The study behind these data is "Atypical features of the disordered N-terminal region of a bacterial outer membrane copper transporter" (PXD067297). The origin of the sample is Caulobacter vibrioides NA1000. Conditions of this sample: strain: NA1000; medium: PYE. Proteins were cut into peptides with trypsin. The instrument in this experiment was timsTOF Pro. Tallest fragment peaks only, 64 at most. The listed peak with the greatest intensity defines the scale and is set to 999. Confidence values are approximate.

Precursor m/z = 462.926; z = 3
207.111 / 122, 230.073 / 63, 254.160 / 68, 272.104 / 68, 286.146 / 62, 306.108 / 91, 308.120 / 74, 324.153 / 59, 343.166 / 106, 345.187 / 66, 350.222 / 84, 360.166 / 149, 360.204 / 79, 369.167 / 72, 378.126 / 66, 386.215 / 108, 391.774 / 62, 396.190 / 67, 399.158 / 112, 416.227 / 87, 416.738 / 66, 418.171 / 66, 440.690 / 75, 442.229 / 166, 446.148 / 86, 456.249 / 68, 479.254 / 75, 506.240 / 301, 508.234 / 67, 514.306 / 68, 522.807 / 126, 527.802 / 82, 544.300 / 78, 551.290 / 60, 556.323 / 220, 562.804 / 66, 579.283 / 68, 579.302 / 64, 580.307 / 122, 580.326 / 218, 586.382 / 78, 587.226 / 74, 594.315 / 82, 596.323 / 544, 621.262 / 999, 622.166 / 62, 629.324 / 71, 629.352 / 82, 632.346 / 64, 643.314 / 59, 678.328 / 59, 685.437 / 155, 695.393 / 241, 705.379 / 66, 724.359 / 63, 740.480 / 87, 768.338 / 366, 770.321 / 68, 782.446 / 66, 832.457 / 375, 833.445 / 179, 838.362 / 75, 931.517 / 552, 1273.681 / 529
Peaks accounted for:
m/z 596.323: y5
m/z 695.393: y6 +V
m/z 832.457: y7 +H
m/z 416.738: y7(2+)
m/z 931.517: y8 +V
m/z 522.807: y9(2+) +L
m/z 1273.681: y11 +DN
m/z 343.166: b3 +IDN
m/z 456.249: b4 +L
m/z 579.302: y5-17
m/z 350.222: internal LVH
m/z 442.229: internal DNLV
Top candidate: IDNLVHVAHNVR (prob. 99%)
Theoretical neutral mass: 1385.7528 Da; Matched intensity: 33%; Bonds covered: 6 of 11; Protein match: UDP-3-O-acylglucosamine N-acyltransferase (lpxD, B8GWR3); Taxon: Caulobacter vibrioides; Observed mass: 1385.756 Da; Order not fixed by the main ion series: D2-N3, A8-R12